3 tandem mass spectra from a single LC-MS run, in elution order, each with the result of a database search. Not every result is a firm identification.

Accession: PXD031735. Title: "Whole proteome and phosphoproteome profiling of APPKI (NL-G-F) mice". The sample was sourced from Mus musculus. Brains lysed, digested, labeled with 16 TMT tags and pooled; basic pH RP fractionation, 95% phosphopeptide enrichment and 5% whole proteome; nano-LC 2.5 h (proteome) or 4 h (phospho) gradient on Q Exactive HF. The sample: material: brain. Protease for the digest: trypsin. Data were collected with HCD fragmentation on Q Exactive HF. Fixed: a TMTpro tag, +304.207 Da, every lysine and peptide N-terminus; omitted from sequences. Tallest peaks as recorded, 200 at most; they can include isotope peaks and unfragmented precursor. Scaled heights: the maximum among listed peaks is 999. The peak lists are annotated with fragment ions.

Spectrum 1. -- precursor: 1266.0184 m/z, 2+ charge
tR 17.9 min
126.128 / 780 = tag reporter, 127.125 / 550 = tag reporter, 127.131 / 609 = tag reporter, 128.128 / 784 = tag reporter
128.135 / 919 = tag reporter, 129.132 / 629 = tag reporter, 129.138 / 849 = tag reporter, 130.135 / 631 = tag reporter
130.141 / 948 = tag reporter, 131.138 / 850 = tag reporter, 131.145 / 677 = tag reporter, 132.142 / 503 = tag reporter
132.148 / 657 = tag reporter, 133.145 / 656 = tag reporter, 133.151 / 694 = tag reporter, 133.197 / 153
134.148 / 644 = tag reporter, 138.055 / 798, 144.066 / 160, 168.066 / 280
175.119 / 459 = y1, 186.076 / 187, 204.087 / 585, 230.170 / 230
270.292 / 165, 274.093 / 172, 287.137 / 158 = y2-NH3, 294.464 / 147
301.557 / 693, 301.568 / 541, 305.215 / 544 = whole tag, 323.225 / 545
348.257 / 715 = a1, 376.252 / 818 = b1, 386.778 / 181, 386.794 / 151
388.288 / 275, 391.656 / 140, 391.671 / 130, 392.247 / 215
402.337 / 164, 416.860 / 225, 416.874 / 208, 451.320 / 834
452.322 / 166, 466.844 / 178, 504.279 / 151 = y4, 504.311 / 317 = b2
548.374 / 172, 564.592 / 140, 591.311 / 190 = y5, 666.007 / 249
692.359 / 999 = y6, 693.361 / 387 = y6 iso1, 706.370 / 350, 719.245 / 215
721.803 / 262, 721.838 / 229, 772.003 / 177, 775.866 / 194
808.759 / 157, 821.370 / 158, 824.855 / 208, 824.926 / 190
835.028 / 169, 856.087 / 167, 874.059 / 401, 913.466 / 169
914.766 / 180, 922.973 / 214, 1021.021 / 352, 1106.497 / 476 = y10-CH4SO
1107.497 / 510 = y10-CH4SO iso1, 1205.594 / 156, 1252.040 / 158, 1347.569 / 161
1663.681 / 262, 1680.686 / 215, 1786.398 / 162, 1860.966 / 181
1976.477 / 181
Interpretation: AQS[Phospho]N[Deamidated]GSGNGSDSEM[Oxidation]DTSSLER picked at isotope +1
Posterior probability: 50%
Alternatives: AQS[Phospho]NGSGN[Deamidated]GSDSEM[Oxidation]DTSSLER picked at isotope +1 (35%); none of these (15%)
Species: Mus musculus

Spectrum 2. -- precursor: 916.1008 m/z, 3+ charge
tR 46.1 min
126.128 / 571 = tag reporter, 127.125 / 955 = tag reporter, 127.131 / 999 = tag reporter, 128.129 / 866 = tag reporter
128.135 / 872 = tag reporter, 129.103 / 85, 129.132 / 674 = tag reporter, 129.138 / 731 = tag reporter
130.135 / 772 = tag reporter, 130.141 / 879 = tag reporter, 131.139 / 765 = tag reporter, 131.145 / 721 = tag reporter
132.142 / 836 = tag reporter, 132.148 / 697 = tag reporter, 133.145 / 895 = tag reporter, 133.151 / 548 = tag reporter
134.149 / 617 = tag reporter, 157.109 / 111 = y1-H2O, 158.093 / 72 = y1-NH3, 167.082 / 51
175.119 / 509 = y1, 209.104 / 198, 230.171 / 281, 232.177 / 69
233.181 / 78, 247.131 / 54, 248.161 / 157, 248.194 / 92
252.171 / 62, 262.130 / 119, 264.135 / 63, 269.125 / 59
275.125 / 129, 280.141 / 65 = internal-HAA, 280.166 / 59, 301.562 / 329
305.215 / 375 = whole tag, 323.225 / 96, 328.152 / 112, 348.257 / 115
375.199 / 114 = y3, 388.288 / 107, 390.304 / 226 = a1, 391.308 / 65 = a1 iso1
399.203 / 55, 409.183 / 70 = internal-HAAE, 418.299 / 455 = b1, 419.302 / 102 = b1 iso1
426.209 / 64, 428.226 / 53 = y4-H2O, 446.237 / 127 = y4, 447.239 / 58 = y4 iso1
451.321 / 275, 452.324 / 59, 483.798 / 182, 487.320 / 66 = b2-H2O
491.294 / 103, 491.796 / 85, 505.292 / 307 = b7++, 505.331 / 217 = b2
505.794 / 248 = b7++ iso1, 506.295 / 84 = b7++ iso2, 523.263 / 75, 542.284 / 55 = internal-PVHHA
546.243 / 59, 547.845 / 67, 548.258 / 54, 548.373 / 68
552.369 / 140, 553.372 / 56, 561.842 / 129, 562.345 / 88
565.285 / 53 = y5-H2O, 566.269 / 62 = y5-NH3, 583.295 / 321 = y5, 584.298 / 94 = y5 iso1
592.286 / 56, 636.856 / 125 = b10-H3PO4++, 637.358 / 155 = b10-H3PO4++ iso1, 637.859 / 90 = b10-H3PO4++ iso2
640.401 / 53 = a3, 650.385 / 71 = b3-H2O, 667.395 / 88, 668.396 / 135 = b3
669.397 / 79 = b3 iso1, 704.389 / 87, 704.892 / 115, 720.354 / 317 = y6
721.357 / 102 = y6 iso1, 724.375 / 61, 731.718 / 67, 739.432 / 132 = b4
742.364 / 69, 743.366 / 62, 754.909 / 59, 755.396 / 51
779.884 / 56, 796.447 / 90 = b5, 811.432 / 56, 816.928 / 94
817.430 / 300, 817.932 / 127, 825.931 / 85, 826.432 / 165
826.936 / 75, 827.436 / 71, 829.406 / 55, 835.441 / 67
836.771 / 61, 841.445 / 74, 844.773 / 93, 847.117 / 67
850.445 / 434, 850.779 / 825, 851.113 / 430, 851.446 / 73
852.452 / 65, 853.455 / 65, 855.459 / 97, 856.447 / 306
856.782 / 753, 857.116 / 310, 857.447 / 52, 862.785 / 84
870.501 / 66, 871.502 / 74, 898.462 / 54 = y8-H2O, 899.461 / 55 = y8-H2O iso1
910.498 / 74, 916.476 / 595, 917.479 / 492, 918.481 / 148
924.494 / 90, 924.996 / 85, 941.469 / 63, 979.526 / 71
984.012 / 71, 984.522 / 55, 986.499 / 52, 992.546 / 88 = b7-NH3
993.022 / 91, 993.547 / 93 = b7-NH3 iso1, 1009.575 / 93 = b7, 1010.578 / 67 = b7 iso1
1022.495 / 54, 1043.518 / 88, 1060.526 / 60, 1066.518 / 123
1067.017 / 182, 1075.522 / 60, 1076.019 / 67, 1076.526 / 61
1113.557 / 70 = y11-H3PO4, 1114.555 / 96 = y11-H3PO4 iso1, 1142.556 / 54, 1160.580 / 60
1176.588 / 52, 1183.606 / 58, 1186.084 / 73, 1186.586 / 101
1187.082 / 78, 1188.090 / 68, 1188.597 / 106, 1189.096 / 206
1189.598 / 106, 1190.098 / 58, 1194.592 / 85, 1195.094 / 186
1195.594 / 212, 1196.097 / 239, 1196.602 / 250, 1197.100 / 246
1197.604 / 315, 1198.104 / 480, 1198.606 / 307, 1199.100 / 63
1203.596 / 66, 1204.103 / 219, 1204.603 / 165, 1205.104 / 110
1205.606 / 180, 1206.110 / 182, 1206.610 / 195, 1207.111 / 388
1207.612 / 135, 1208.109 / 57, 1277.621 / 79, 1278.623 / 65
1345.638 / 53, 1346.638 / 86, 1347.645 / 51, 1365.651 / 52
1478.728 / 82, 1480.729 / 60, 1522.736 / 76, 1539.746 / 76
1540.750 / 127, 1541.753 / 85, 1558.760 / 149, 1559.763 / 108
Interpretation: LSYAGGRPPS[Phospho]YAGS[Phospho]PVHHAAER picked at isotope +2
Posterior probability: 50%
Alternatives: LSYAGGRPPS[Phospho]Y[Phospho]AGSPVHHAAER picked at isotope +2 (45%)
Localization is not certain.
Species: Mus musculus

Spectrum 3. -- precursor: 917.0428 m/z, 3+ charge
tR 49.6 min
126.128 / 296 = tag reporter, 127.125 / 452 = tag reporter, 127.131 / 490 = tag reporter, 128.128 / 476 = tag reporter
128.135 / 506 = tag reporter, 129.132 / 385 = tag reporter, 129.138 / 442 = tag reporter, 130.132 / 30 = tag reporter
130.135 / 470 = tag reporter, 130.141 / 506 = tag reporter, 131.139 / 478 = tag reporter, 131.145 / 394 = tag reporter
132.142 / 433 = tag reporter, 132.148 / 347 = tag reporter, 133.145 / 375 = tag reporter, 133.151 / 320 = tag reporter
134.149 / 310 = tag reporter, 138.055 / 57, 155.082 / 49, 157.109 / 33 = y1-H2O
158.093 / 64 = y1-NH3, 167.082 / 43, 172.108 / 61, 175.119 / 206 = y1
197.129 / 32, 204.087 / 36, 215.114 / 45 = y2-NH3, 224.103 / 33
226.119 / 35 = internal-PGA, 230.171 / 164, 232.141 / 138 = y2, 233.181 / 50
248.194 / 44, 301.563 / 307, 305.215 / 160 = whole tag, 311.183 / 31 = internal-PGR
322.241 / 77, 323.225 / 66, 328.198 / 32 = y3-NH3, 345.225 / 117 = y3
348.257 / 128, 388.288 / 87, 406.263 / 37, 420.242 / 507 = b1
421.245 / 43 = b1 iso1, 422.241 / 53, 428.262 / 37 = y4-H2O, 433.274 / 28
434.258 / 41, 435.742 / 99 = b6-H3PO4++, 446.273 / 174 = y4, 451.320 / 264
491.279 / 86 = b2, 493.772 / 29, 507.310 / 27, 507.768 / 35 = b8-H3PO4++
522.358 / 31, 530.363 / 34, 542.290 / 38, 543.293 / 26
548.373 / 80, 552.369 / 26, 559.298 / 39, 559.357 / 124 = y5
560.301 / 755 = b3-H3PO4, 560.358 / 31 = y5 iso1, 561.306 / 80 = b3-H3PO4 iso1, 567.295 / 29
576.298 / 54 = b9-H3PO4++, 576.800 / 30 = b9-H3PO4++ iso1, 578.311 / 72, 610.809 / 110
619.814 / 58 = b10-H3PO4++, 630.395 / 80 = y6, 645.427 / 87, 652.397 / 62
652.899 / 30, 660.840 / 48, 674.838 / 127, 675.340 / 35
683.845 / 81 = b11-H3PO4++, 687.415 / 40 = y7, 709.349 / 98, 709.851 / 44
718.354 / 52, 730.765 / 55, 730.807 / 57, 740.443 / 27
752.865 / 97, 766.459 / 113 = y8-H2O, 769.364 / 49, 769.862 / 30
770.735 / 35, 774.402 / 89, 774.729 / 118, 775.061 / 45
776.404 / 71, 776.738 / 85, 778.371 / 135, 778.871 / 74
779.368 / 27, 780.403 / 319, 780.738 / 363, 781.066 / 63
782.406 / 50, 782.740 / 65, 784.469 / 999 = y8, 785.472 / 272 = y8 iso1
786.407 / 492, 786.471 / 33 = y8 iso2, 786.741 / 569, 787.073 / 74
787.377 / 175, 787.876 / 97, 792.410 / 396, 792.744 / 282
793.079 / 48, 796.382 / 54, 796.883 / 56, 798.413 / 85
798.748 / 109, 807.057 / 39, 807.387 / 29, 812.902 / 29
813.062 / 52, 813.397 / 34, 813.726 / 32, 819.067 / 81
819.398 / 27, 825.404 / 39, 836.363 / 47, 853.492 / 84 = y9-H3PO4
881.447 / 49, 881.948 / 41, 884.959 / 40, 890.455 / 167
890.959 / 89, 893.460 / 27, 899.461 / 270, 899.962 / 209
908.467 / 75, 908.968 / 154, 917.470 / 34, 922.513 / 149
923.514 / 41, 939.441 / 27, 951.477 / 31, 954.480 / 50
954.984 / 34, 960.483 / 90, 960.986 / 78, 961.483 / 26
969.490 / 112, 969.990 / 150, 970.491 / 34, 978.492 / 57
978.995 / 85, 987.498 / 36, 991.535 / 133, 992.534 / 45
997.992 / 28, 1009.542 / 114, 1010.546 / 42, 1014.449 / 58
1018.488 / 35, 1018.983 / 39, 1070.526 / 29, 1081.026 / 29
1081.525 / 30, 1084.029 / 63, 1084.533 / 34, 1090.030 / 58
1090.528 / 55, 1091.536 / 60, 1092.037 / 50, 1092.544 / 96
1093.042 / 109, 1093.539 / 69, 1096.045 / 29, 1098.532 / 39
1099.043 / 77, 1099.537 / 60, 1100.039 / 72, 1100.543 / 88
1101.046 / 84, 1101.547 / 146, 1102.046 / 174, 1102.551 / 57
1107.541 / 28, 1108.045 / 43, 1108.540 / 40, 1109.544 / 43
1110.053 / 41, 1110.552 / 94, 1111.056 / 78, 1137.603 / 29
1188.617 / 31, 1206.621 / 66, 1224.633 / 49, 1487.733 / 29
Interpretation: DAS[Phospho]PGRGSHSQS[Phospho]S[Phospho]S[Phospho]PGALTLGR
Posterior probability: 85%
Alternatives: DASPGRGS[Phospho]HSQS[Phospho]S[Phospho]S[Phospho]PGALTLGR (15%)
Localization is not certain.
Explained intensity: 48%
Cleavages seen: 10 of 21
Species: Mus musculus